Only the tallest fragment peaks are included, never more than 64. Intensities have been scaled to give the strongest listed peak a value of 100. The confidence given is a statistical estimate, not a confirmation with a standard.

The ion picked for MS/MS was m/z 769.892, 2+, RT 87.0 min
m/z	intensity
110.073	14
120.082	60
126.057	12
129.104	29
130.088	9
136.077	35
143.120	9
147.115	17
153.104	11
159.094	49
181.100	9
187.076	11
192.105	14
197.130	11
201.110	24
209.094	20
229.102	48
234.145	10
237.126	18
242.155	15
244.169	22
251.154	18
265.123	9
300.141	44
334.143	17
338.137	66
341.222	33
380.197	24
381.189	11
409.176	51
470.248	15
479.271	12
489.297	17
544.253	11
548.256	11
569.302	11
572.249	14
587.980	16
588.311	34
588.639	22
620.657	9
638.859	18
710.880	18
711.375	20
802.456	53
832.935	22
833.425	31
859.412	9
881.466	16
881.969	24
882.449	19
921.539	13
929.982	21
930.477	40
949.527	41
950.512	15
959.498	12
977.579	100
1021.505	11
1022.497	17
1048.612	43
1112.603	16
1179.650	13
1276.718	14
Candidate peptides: {"EPEAYFPSWVVSK": "60%", "something unlisted": "40%"}
Measured neutral mass: 1537.769 Da
Identified fragments:
110.073	14	?
120.082	60	imm(F)
126.057	12	?
129.104	29	?
130.088	9	y_1-NH3
136.077	35	imm(Y)
143.120	9	?
147.115	17	y_1
153.104	11	?
159.094	49	imm(W)
181.100	9	?
187.076	11	?
192.105	14	?
197.130	11	?
201.110	24	?
209.094	20	b_2-H2O
229.102	48	?
234.145	10	y_2
237.126	18	?
242.155	15	?
244.169	22	?
251.154	18	?
265.123	9	?
300.141	44	?
334.143	17	?
338.137	66	b_3-H2O
341.222	33	?
380.197	24	?
381.189	11	?
409.176	51	b_4-H2O
470.248	15	?
479.271	12	?
489.297	17	?
544.253	11	?
548.256	11	?
569.302	11	?
572.249	14	?
587.980	16	?
588.311	34	?
588.639	22	?
620.657	9	?
638.859	18	?
710.880	18	?
711.375	20	?
802.456	53	y_7
832.935	22	?
833.425	31	?
859.412	9	?
881.466	16	?
881.969	24	?
882.449	19	?
921.539	13	?
929.982	21	?
930.477	40	?
949.527	41	y_8
950.512	15	?
959.498	12	?
977.579	100	?
1021.505	11	?
1022.497	17	?
1048.612	43	?
1112.603	16	?
1179.650	13	?
1276.718	14	?

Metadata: The origin of the sample is Homo sapiens. Cleavage enzyme: trypsin. Fragmentation by HCD; spectra measured on Q Exactive.